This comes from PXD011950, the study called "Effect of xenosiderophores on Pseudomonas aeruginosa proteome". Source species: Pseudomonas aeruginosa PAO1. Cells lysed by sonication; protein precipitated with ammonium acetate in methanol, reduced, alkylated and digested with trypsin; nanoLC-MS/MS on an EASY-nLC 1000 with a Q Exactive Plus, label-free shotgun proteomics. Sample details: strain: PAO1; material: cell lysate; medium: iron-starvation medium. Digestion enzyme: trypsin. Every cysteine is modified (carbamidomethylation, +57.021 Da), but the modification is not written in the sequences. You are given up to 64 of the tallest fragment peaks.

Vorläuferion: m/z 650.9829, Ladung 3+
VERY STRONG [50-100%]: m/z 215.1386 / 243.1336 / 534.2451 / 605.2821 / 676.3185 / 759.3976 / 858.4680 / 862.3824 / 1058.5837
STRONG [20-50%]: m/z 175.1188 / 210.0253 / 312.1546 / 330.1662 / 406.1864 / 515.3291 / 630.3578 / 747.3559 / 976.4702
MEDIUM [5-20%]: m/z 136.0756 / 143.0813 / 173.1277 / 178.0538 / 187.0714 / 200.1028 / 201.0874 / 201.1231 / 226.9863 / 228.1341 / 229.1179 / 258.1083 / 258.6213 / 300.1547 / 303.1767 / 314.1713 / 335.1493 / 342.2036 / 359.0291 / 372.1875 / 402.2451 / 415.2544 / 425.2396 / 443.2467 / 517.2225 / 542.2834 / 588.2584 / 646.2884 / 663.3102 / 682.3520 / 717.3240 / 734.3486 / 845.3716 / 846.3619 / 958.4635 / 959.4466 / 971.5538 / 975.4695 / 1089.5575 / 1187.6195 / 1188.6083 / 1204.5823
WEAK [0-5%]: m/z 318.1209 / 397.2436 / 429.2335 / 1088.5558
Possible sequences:
1) LGNSYQAELLDAAAQACR [99%]
Mods: only the fixed ones
Formula: C81H131N25O29S
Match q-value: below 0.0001
From protein: Amino-acid acetyltransferase (argA, P22567)
Position in protein: 232-249
Annotation: 136.0756 (imm. Y), 143.0813 (internal AA), 175.1188 (y1), 187.0714 (internal DA), 200.1028 (internal QA), 201.0874 (internal AE), 201.1231 (internal LD-CO), 215.1386 (internal EL-CO), 229.1179 (internal LD), 243.1336 (internal EL), 258.1083 (internal DAA), 300.1547 (internal LDA), 314.1713 (internal AEL), 318.1209 (y2-NH3), 335.1493 (y2), 342.2036 (internal LLD), 372.1875 (b4), 406.1864 (y3), 517.2225 (y4-NH3), 534.2451 (y4), 588.2584 (y5-NH3), 605.2821 (y5), 646.2884 (b6-NH3), 663.3102 (b6), 676.3185 (y6), 717.3240 (b7-NH3), 734.3486 (b7), 747.3559 (y7), 845.3716 (b8-H2O), 846.3619 (b8-NH3), 862.3824 (y8), 958.4635 (b9-H2O), 959.4466 (b9-NH3), 975.4695 (y9), 976.4702 (b9), 1088.5558 (y10), 1089.5575 (b10), 1204.5823 (b11)